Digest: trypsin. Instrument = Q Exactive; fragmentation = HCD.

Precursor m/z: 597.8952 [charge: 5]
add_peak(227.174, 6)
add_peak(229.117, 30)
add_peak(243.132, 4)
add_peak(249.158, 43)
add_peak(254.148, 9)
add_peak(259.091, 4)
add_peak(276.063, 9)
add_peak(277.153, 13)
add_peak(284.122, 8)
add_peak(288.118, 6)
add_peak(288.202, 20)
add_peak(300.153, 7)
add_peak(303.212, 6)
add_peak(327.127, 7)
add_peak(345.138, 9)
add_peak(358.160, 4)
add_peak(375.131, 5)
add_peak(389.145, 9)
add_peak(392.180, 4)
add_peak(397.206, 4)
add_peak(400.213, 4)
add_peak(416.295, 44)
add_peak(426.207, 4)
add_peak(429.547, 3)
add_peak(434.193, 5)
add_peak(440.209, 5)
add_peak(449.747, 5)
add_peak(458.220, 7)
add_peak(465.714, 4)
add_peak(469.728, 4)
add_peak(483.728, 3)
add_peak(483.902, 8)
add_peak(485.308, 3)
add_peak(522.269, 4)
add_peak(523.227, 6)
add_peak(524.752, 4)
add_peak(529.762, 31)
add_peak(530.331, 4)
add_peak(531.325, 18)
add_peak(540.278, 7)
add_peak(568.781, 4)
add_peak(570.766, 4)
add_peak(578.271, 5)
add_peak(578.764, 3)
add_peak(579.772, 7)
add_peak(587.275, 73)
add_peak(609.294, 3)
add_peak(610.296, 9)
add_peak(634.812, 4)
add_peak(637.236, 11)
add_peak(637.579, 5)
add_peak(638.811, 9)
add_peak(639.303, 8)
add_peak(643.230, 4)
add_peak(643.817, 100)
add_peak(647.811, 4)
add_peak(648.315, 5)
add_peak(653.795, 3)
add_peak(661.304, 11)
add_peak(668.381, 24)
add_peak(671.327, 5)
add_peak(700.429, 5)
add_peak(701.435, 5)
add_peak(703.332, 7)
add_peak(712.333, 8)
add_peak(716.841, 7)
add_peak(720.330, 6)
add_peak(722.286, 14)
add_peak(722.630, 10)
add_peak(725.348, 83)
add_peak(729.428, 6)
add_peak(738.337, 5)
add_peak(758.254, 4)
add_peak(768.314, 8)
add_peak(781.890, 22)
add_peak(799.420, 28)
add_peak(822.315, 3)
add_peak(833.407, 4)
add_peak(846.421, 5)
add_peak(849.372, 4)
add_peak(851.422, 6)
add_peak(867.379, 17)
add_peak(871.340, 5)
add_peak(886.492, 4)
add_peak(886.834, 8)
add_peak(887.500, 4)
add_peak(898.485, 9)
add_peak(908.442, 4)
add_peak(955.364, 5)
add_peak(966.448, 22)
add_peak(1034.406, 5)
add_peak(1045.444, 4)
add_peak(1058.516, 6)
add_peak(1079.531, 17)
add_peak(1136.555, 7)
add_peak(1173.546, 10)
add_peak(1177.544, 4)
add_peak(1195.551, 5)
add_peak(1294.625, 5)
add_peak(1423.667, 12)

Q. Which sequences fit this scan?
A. VEESGEHVVLGTGELYLDC[+57.0215]VMHDLRK (near certain)

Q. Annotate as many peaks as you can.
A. 229.117 = b(2) | 243.132 = internal-EL | 249.158 = internal-LY-28 | 259.091 = internal-EE | 276.063 = internal-DC[+57.0215] | 277.153 = internal-LY | 288.118 = internal-TGE | 300.153 = internal-GEL | 303.212 = y(2) | 345.138 = internal-GTGE | 358.160 = b(3) | 375.131 = internal-DC[+57.0215]V | 389.145 = internal-LDC[+57.0215] | 392.180 = internal-YLD | 400.213 = y(6)(2+) | 416.295 = y(3) | 429.547 = y(10)(3+) | 434.193 = b(8)(2+) | 449.747 = y(7)(2+) | 483.728 = b(9)(2+) | 483.902 = y(11)(3+) | 529.762 = y(8)(2+) | 531.325 = y(4) | 568.781 = b(11)(2+) | 578.271 = y(9)-18(2+) | 578.764 = y(9)-17(2+) | 587.275 = y(9)(2+) | 610.296 = b(12)-18(2+) | 634.812 = y(10)-18(2+) | 638.811 = b(13)-18(2+) | 643.817 = y(10)(2+) | 647.811 = b(13)(2+) | 648.315 = b(13)(2+)+i | 668.381 = y(5) | 703.332 = b(14)-18(2+) | 712.333 = b(14)(2+) | 716.841 = y(11)-17(2+) | 725.348 = y(11)(2+) | 768.314 = b(7) | 781.890 = y(12)(2+) | 799.420 = y(6) | 849.372 = b(8)-18 | 867.379 = b(8) | 898.485 = y(7) | 966.448 = b(9) | 1058.516 = y(8) | 1079.531 = b(10) | 1136.555 = b(11) | 1173.546 = y(9) | 1294.625 = b(13) | 1423.667 = b(14)

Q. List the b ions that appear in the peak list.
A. b2, b3, b7, b8, b9, b10, b11, b13 and b14.

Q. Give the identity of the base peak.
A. That peak, m/z 643.817, is y(10)(2+): the last 10 residues (LDCVMHDLRK), charge 2+.

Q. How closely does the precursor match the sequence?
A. The m/z should be 597.8947 in theory, so the error is +0.8 ppm.